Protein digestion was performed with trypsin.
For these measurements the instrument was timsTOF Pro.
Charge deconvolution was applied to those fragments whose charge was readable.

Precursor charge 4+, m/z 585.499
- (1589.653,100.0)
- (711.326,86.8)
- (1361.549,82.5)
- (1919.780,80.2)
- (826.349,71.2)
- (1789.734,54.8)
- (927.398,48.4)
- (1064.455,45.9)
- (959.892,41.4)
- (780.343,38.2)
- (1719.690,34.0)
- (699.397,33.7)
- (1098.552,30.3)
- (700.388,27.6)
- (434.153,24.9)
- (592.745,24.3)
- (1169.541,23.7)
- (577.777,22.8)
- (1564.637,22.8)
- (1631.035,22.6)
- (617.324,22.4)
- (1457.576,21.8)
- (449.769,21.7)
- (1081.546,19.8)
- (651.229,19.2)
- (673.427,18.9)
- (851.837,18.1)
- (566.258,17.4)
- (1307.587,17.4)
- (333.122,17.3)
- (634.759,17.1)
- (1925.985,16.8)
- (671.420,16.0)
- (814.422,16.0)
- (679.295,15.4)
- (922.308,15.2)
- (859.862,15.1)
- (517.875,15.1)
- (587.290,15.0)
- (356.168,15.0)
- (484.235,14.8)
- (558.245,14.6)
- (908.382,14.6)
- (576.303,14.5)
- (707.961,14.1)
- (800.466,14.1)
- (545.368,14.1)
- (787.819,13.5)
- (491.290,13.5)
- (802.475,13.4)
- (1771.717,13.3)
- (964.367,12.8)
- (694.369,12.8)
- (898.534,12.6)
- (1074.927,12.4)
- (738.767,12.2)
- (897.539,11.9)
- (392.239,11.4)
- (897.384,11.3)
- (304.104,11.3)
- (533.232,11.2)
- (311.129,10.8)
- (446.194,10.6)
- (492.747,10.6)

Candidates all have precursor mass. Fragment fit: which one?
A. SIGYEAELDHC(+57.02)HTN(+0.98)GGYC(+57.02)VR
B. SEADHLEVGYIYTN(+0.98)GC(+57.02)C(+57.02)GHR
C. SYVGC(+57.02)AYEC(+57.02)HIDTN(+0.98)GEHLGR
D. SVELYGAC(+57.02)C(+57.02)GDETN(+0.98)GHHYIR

The answer is A. b and y ions matched in the spectrum: 9 for A, 0 for B, 0 for C and 0 for D.

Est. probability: 99%
Ion assignments: 711.326 [y6] | 356.168 [y6^2+] | 826.349 [y7] | 927.398 [y8] | 1064.455 [y9] | 1361.549 [y11] | 1589.653 [y13] | 1789.734 [y15] | 959.892 [y16^2+] | 1771.717 [y15-18]